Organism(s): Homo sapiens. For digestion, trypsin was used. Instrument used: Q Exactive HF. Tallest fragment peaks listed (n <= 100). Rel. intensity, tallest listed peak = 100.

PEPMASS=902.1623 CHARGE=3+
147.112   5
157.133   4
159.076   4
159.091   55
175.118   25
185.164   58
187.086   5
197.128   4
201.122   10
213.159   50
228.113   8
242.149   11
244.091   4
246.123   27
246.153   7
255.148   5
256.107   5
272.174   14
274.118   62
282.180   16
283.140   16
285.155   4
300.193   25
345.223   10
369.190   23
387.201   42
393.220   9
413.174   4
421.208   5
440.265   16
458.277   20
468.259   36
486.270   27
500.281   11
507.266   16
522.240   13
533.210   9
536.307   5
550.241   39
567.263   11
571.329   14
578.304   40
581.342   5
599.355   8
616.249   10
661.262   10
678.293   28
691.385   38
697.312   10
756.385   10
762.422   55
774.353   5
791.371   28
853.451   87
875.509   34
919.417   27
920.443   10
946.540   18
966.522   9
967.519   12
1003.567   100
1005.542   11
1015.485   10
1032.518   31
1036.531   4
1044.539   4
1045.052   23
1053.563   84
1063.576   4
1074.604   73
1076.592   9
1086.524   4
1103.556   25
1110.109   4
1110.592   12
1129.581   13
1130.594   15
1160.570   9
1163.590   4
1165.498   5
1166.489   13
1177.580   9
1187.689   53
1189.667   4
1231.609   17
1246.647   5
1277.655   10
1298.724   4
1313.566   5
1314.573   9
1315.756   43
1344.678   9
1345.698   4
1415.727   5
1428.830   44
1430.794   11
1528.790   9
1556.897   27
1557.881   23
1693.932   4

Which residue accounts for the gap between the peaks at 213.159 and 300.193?
Gap of 87.034 observed, consistent with residue mass 87.032 for serine (S).

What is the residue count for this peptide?
It has 25 residues.

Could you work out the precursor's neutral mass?
Taking the proton mass 1.00728 off the m/z and then multiplying by 3 gives 2703.465 Da.

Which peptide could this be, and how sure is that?
VLSWIPSNNHQLQLAGALAIANFAR - 0.99

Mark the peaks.
- y10, 1003.567
- y20++, 1053.563
- y11, 1074.604
- internal-SW, 274.118
- a2, 185.164
- W immonium, 159.091
- y7, 762.422
- y12, 1187.689
- b2, 213.159
- y14, 1428.830
- y13, 1315.756
- internal-LSW, 387.201
- y5, 578.304
- y6, 691.385
- b4-H2O, 468.259
- y8, 875.509
- internal-PSNNHQ, 678.293
- internal-SW-CO, 246.123
- b4, 486.270
- y15, 1556.897
- y1, 175.118
- b3, 300.193
- internal-LSW-H2O, 369.190
- y20-NH3++, 1045.052
- a4, 458.277
- y9, 946.540
- y4, 507.266
- b3-H2O, 282.180
- internal-QL, 242.149
- internal-LS, 201.122
- y3, 393.220
- b5, 599.355
- y2, 246.153
- y23++, 1246.647
- b5-H2O, 581.342
- internal-SW-H2O, 256.107
- y20-H2O++, 1044.539
- internal-PSNN, 413.174
- y13-NH3, 1298.724
- y16, 1693.932
- y21++, 1110.109

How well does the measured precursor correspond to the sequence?
theoretical_mz=902.1609; error=+1.5 ppm.

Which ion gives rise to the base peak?
At m/z 1003.567 the ion is y10, which denotes the last 10 residues (GALAIANFAR), charge 1+.

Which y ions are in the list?
y1, y2, y3, y4, y5, y6, y7, y8, y9, y10, y11, y12, y13, y14, y15, y16, y20, y21 and y23.

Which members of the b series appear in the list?
b2, b3, b4 and b5.